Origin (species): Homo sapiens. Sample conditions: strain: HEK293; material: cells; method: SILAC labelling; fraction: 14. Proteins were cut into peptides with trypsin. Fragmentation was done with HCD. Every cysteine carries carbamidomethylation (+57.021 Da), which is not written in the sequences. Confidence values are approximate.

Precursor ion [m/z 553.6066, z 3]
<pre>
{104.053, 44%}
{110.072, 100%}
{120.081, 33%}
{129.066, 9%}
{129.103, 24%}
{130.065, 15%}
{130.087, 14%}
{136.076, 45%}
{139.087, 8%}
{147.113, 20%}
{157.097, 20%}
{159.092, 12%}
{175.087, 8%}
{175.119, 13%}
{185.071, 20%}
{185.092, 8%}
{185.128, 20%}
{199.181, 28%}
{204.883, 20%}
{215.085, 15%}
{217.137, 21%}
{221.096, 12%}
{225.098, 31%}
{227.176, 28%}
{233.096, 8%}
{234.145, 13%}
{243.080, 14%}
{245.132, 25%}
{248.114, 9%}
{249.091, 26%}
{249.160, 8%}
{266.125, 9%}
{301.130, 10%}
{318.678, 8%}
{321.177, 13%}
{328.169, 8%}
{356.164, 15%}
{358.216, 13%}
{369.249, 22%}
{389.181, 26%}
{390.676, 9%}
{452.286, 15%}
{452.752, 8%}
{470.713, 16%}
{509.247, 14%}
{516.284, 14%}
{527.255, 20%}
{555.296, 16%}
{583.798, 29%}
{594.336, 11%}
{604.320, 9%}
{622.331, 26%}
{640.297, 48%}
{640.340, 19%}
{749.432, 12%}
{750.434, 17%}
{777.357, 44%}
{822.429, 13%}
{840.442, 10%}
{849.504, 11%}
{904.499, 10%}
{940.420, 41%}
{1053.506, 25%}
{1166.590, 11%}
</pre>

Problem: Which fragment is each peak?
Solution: y1 +K (147.113), y2 +S (234.145), y3 +S (321.177), y6 +STM (640.297), y7 +H (777.357), y7^2+ (389.181), y8 +Y (940.420), y8^2+ (470.713), y9 +L (1053.506), y9^2+ (527.255), y10 +L (1166.590), y10^2+ (583.798), y11^2+ +L (640.340), b2 +MT (233.096), y1-H2O (129.103), y1-NH3 (130.087), b2-H2O (215.085), int(LL-CO) (199.181), int(TM[Oxidation]-CO) (221.096), int(HS) (225.098), int(LL) (227.176), int(TM[Oxidation]) (249.091), int(YH) (301.130), imm M (104.053), imm H (110.072), imm Y (136.076)

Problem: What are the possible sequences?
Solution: MTM[Oxidation]LLLYHSTMSSK (prob. 0.85) / M[Oxidation]TMLLLYHSTMSSK (prob. 0.10)
Too few site-determining ions to place the modification firmly.

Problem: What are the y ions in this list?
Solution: y1, y2, y3, y6, y7, y8, y9, y10 and y11.